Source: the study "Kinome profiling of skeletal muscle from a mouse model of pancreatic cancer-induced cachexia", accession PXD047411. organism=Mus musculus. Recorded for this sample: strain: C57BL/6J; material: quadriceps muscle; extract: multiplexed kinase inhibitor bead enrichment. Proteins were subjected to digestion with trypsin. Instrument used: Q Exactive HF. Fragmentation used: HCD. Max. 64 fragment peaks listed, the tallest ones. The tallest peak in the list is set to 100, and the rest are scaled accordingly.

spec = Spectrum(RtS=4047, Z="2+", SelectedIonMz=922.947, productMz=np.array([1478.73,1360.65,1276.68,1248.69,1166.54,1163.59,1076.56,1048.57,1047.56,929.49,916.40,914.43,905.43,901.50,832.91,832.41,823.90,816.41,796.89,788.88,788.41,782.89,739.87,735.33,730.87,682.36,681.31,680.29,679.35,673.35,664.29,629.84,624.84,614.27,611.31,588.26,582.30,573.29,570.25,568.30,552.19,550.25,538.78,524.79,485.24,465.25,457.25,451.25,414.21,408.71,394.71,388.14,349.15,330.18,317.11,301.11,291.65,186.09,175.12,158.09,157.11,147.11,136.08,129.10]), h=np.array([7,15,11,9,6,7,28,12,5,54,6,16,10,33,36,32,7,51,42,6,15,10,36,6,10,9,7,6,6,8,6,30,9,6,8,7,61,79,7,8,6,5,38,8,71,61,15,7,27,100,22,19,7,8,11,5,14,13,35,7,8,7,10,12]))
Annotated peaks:
y(8) 916.40
y(10) 1166.54
y(12) 1360.65
b(3) 414.21
b(4) 485.24
b(5) 582.30
b(6) 679.35
b(7) 816.41
b(8) 929.49
b(8)++ 465.25
b(9) 1076.56
b(9)++ 538.78
b(10) 1163.59
b(11) 1276.68
b(12)++ 682.36
b(13) 1478.73
b(13)++ 739.87
b(14)++ 796.89
b(15)++ 832.41
y(3)-H2O 349.15
y(5)-NH3 552.19
y(6)-H2O 664.29
b(10)-H2O++ 573.29
b(11)-H2O++ 629.84
b(12)-H2O++ 673.35
b(13)-H2O++ 730.87
b(15)-NH3++ 823.90
a(4) 457.25
a(7) 788.41
a(8) 901.50
a(9) 1048.57
a(11) 1248.69
prec-NH3++ 914.43
int(NA-CO) 158.09
int(NA) 186.09
int(DNA) 301.11
int(SDN) 317.11
int(SDNA) 388.14
Imm-Y 136.08
b(15)++ isotope 832.91
Hits:
1) RQEAPPHIFSISDNAY - very strong
Mods: none | Elemental formula: C82H121N23O26 | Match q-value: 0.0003 | Neutral mass: 1843.879 Da | Cleavage: one end was not made by the enzyme